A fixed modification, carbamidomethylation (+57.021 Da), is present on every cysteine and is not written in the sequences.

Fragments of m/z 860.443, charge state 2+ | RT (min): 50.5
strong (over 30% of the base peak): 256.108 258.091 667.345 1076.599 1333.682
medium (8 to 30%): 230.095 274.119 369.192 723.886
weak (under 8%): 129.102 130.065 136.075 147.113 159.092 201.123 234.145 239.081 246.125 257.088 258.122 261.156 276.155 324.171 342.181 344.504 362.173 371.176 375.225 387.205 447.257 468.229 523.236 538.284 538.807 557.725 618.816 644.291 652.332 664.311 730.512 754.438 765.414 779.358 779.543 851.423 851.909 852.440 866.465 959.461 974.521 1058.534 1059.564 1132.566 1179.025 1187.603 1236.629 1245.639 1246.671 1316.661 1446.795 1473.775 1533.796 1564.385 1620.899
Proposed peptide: WSIPCPLTLNYVEK
ID confidence: 0.99
Modifications: only the fixed ones
Formula: C80H122N18O22S
Bonds covered: 12 of 13
Measured neutral mass: 1718.871 Da
Annotation: 129.10: y1-H2O | 136.08: Imm-Y | 147.11: y1 | 159.09: Imm-W | 201.12: SI internal | 230.10: PC-CO internal | 246.13: a2 | 256.11: b2-H2O | 258.09: PC internal | 274.12: b2 | 276.16: y2 | 369.19: b3-H2O | 371.18: IPC internal | 375.23: y3 | 387.21: b3 | 468.23: IPCP internal | 538.28: y4 | 538.81: y9^2+ | 618.82: y10^2+ | 644.29: b5 | 652.33: y5 | 667.35: y11^2+ | 723.89: y12^2+ | 765.41: y6 | 866.47: y7 | 1059.56: y9-NH3 | 1076.60: y9 | 1236.63: y10 | 1316.66: y11-NH3 | 1333.68: y11 | 1533.80: y13

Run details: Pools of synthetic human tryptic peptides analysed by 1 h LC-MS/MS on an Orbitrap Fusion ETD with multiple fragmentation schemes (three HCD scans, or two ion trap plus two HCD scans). The sample: run type: standard. The method of fragmentation was HCD. Origin: chemical peptide synthesis.